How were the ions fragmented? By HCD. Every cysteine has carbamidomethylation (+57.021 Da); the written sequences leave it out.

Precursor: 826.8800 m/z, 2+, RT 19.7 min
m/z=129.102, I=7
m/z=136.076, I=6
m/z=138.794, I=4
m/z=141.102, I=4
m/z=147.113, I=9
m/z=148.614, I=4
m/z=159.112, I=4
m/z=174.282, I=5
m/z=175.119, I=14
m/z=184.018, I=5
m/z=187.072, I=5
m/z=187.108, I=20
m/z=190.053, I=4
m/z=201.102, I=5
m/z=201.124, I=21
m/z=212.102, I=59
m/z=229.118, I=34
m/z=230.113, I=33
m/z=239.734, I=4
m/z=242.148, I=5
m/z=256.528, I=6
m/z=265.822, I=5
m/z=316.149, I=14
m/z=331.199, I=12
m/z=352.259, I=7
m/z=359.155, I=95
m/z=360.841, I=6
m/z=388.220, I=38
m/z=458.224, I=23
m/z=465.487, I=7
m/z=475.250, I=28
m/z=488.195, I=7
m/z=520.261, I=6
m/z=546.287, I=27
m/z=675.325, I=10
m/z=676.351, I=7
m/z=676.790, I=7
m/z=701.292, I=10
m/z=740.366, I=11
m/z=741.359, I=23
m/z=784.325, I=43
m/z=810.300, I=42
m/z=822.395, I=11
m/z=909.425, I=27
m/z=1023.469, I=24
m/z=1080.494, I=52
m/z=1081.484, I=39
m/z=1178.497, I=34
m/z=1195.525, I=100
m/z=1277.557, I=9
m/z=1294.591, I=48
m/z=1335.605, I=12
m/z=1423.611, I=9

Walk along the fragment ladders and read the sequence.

For precursor m/z 826.8800 and charge 2+: neutral mass 1651.745 Da.

y-ion ladder, read starting at the C-terminus, from H2O plus a proton (19.018):
y1 147.113: +128.095 = K
y3 331.199: +184.086 = tentatively P + S, order unknown
y4 388.220: +57.021 = G
y5 475.250: +87.030 = S
y6 546.287: +71.037 = A
y7 675.325: +129.038 = E
y8 822.395: +147.070 = F
y9 909.425: +87.030 = S
y10 1023.469: +114.044 = N
y11 1080.494: +57.025 = G
y12 1195.525: +115.031 = D
y13 1294.591: +99.066 = V
Subtracting the last y ion from MH+: 358.16 = a gap, left open

b-ion ladder, read starting at the N-terminus, from a single proton (1.007):
b2 230.113: +229.106 = tentatively Q + T, order unknown
b3 359.155: +129.042 = E
b4 458.224: +99.069 = V
b ion 1178.497: +720.273 = a gap, left open

Result: [229.106]EVDGNSFEASG[184.086]K, incomplete where a mass is shown.

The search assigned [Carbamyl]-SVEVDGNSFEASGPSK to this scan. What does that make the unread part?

229.106 Da is [Carbamyl]-SV, whose residues add up to 229.106.
184.086 Da is PS, whose residues add up to 184.085.
Whole peptide: calculated 1651.733 Da, measured 1651.745.

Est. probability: 0.99
Ion assignments: 129.102 [y1-H2O] | 147.113 [y1] | 201.124 [int VE-CO] | 212.102 [b2-H2O] | 229.118 [int VE] | 230.113 [b2] | 331.199 [y3] | 359.155 [b3] | 388.220 [y4] | 458.224 [b4] | 475.250 [y5] | 546.287 [y6] | 675.325 [y7] | 822.395 [y8] | 909.425 [y9] | 1023.469 [y10] | 1080.494 [y11] | 1178.497 [b11] | 1195.525 [y12] | 1277.557 [y13-NH3] | 1294.591 [y13] | 1423.611 [y14]